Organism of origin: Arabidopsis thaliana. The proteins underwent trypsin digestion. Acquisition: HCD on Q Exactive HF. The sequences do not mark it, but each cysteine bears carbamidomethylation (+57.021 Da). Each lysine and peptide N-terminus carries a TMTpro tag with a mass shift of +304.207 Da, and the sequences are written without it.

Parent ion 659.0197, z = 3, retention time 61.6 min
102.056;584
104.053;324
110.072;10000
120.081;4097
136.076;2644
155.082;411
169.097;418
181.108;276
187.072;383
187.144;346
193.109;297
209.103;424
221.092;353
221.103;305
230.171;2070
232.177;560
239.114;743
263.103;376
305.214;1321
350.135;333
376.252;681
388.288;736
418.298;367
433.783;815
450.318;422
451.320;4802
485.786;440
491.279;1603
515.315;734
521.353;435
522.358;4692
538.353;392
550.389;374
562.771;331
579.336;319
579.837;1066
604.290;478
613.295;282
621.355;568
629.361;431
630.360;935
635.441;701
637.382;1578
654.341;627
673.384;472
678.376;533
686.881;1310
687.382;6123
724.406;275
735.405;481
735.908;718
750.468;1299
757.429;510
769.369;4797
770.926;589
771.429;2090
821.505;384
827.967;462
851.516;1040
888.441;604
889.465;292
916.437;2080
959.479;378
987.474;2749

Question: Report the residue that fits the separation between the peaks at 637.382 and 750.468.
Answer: Observed difference: 113.086. Matching residue: leucine or isoleucine (L/I). Residue mass: 113.084.

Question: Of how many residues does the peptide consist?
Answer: 12 amino acid residues.

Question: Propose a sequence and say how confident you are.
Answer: ADYDFAHTLDAK (near certain, 99%)

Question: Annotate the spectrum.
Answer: 110.07 -> H immonium; 120.08 -> F immonium; 136.08 -> Y immonium; 181.11 -> int(AH-CO); 187.07 -> int(DA); 209.10 -> int(AH); 221.10 -> int(HT-H2O); 239.11 -> int(HT); 263.10 -> int(DF); 305.21 -> tag ion; 376.25 -> b1; 451.32 -> y1; 485.79 -> y6-H2O^2; 491.28 -> b2; 522.36 -> y2; 562.77 -> b7^2; 604.29 -> b8-H2O^2; 613.30 -> b8^2; 637.38 -> y3; 654.34 -> b3; 750.47 -> y4; 769.37 -> b4; 851.52 -> y5; 888.44 -> a5; 916.44 -> b5; 959.48 -> a6; 987.47 -> b6

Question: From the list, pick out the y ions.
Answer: y1, y2, y3, y4 and y5.

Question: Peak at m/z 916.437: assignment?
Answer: m/z 916.437 is labelled b5, which refers to the first 5 residues (ADYDF), charge 1+.

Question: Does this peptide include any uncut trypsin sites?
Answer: No missed cleavages.